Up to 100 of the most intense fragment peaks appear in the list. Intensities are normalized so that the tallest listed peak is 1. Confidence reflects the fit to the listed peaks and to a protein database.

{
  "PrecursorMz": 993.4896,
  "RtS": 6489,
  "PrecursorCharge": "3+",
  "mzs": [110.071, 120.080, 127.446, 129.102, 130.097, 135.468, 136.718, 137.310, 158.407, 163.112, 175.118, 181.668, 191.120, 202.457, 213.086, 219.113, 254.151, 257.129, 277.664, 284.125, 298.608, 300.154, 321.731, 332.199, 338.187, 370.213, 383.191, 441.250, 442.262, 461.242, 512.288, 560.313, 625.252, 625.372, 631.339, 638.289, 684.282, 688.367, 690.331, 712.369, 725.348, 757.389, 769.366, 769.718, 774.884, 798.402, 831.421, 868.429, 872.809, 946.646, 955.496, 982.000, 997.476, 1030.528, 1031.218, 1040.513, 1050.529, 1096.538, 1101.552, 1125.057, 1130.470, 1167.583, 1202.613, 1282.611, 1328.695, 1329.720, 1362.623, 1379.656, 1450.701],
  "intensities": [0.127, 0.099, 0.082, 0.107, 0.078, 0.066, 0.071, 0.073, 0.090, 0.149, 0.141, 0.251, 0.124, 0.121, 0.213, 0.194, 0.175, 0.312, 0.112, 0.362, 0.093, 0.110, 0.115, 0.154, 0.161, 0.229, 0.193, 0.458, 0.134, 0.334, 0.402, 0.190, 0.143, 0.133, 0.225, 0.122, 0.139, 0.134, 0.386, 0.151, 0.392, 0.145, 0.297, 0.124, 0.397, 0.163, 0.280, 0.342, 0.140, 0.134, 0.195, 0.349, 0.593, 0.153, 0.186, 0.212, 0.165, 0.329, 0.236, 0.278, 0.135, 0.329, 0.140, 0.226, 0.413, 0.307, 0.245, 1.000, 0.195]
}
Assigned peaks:
immonium F 120.080
y1 175.118
a2 191.120
b2 219.113
internal APD 284.125
internal EVA 300.154
b3 332.199
y2 338.187
internal PDAV 383.191
b4 461.242
b5 560.313
b6 631.339
y4-NH3 638.289
b7 688.367
y11++ 690.331
y5 769.366
y6 868.429
y7 997.476
y8 1096.538
y9 1167.583
y10 1282.611
y11-NH3 1362.623
y11 1379.656
y12 1450.701
Interpretation: AFIEVAGPDDEIGLTAPDAVEVNW(diox)VYR
Certainty: high, 85%
Also possible: other [very low, 15%]
PTMs: dioxidation on W24; Precursor mass error: +4.2 ppm; Cleavages seen: 16 of 26; From protein: Uncharacterized protein Rv2895c (Rv2895c, P9WL31)

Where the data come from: Sample organism: Mycobacterium tuberculosis H37Rv. Digestion of the proteins employed trypsin. Mass spectrometer: Orbitrap Eclipse.